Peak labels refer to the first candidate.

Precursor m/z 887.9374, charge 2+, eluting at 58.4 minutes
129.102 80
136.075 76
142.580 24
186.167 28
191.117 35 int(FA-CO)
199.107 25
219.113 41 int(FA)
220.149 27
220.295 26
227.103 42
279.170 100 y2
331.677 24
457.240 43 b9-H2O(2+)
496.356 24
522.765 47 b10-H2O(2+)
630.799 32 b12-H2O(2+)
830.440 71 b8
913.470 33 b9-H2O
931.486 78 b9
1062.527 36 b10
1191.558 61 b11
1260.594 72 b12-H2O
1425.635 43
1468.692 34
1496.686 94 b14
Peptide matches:
- DRLSASSLTMESFAFL (confidence 90%)
Chemical formula: C78H123N19O26S; Precursor error: -0.3 ppm; Explained intensity: 62%; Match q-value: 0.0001; Protein match: Heterogeneous nuclear ribonucleoprotein U (HNRNPU, Q00839); Residues: 304-319; Species: Homo sapiens; Observed mass: 1773.860 Da

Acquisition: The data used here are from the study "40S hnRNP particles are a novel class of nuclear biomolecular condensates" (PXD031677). The biological material was derived from Homo sapiens. enzyme=trypsin.